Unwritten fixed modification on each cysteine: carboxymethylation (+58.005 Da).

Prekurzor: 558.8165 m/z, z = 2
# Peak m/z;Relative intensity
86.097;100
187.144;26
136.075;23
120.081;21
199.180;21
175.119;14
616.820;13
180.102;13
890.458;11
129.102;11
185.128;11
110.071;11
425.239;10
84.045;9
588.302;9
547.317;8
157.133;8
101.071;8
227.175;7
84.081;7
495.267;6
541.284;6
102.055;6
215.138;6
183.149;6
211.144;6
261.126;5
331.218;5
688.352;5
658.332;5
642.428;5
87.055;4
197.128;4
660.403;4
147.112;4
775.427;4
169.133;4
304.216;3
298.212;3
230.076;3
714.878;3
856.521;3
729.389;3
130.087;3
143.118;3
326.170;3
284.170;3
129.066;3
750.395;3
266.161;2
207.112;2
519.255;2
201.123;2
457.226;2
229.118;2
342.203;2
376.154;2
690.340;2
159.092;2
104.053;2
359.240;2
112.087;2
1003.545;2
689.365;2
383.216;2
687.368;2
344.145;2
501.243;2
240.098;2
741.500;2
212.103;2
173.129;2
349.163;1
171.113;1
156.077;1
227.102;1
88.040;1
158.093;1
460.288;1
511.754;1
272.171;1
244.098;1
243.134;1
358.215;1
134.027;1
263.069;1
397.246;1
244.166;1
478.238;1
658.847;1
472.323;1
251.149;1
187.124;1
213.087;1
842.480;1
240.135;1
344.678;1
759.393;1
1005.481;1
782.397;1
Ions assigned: immonium L/I at 86.097, immonium D at 88.040, immonium R-NH3 at 112.087, y_1-NH3 at 158.093, y_1 at 175.119, a_2 at 199.180, b_2 at 227.175, b_3 at 342.203, int(LN[Deamidated]D) at 344.145, y_3 at 359.240, b_4 at 457.226, y_4 at 460.288, y_5 at 547.317, y_6 at 660.403, y_7 at 775.427, y_8 at 890.458, y_9 at 1003.545
Candidates, best first:
#1 LLN[Deamidated]DISTALR, 0.98
Modified residues: deamidation on N3 | Chemical formula: C48H85N13O17 | Theoretical neutral mass: 1115.6186 Da | Explained intensity: 34% | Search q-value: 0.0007 | Observed mass: 1115.618 Da | Order taken from the database: A8-L9

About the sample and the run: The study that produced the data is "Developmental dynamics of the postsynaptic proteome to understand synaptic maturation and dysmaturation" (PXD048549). The study covers Callithrix jacchus and Mus musculus. Sample conditions: health: normal; time: adult; extract: postsynaptic density fraction. For digestion, trypsin was used. Instrument used: Q Exactive HF-X. Fragmentation used: HCD.